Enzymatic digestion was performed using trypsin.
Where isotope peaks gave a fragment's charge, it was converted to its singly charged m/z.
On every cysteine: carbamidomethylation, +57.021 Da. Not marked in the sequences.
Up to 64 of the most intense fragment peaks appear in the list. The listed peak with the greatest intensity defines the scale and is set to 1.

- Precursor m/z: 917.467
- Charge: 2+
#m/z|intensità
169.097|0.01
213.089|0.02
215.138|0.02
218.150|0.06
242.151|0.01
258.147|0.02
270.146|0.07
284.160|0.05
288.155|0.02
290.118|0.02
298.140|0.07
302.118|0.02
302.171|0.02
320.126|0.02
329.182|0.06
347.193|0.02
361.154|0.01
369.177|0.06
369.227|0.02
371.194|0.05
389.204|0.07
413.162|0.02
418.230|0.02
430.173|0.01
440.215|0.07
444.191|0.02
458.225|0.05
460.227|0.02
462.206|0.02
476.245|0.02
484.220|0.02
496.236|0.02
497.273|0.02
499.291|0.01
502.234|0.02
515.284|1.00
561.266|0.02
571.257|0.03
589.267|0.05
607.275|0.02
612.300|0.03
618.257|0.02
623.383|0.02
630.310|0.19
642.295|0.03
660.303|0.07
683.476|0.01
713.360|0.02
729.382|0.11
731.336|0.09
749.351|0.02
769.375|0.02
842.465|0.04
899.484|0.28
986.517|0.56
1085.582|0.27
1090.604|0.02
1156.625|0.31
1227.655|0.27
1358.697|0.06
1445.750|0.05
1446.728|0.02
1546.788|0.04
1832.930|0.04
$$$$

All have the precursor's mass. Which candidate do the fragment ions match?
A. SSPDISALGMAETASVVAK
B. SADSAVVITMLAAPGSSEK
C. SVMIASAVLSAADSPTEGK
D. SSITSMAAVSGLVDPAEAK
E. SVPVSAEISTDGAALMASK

The answer is SSITSMAAVSGLVDPAEAK, option D.

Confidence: very strong, 99%
What each peak is:
* 218.15 = y2
* 347.19 = y3
* 418.23 = y4
* 515.28 = y5
* 630.31 = y6
* 729.38 = y7
* 842.47 = y8
* 899.48 = y9
* 986.52 = y10
* 1085.58 = y11
* 1156.63 = y12
* 1227.66 = y13
* 1358.70 = y14
* 1445.75 = y15
* 1546.79 = y16
* 288.16 = b3
* 389.20 = b4
* 607.28 = b6
* 749.35 = b8
* 329.18 = y3-H2O
* 497.27 = y5-H2O
* 612.30 = y6-H2O
* 270.15 = b3-H2O
* 371.19 = b4-H2O
* 458.23 = b5-H2O
* 589.27 = b6-H2O
* 660.30 = b7-H2O
* 731.34 = b8-H2O
* 169.10 = PA internal
* 213.09 = DP internal
* 215.14 = IT internal
* 242.15 = AAV internal
* 258.15 = AVS internal
* 284.16 = SIT-H2O internal
* 290.12 = SMA internal
* 298.14 = PAE internal
* 302.12 = TSM-H2O internal
* 302.17 = SIT internal
* 320.13 = TSM internal
* 361.15 = SMAA internal
* 369.18 = PAEA internal